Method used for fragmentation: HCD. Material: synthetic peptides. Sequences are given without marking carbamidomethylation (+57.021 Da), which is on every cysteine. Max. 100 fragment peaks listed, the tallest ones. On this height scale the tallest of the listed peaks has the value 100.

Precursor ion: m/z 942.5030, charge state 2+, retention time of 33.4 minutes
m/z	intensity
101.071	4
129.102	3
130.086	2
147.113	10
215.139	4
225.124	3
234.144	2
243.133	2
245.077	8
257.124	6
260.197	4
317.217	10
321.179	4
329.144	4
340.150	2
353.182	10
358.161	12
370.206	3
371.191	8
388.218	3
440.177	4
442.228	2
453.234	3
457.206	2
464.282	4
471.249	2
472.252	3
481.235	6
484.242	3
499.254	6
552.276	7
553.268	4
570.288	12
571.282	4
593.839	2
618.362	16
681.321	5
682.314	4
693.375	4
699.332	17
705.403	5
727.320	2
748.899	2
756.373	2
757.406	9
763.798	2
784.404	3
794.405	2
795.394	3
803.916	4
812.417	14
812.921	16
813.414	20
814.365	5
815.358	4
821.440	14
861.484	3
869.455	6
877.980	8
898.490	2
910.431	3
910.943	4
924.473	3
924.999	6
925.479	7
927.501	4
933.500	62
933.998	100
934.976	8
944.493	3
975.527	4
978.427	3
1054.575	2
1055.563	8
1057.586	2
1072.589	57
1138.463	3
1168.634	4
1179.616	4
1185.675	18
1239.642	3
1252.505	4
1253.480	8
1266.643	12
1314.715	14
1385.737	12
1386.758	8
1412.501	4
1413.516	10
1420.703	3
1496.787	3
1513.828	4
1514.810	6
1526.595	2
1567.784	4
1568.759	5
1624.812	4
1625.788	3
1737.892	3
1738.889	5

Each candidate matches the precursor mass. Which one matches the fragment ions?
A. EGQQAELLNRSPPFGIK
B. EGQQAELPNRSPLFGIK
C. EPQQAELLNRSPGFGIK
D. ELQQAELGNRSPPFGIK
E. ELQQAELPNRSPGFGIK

Choose E, ELQQAELPNRSPGFGIK. Totals of matched b and y ions: 13 for A, 12 for B, 18 for C, 26 for D and 32 for E.

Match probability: 99%
Fragment ions: 101.071 = Imm-Q, 129.102 = y1-H2O, 130.086 = y1-NH3, 147.113 = y1, 215.139 = a2, 225.124 = b2-H2O, 243.133 = b2, 257.124 = internal QQ, 260.197 = y2, 317.217 = y3, 329.144 = internal QAE, 353.182 = b3-H2O, 370.206 = internal LQQ, 371.191 = b3, 442.228 = internal QAEL, 457.206 = internal QQAE, 464.282 = y4, 472.252 = internal PGFGI, 481.235 = b4-H2O, 499.254 = b4, 552.276 = b5-H2O, 553.268 = b5-NH3, 570.288 = b5, 618.362 = y6, 681.321 = b6-H2O, 682.314 = b6-NH3, 693.375 = y13++, 699.332 = b6, 705.403 = y7, 748.899 = y14-NH3++, 757.406 = y14++, 784.404 = b14++, 794.405 = b7-H2O, 795.394 = b7-NH3, 803.916 = b15-H2O++, 812.417 = b7, 812.921 = b15++, 821.440 = y15++, 861.484 = y8, 869.455 = b16++, 877.980 = y16++, 933.500 = p-H2O++, 933.998 = p-NH3++, 975.527 = y9, 1054.575 = y10-H2O, 1055.563 = y10-NH3, 1072.589 = y10, 1168.634 = y11-NH3, 1179.616 = b10, 1185.675 = y11, 1266.643 = b11, 1314.715 = y12, 1385.737 = y13, 1420.703 = b13, 1496.787 = y14-NH3, 1513.828 = y14, 1567.784 = b14, 1624.812 = b15, 1737.892 = b16, 1738.889 = b16 isotope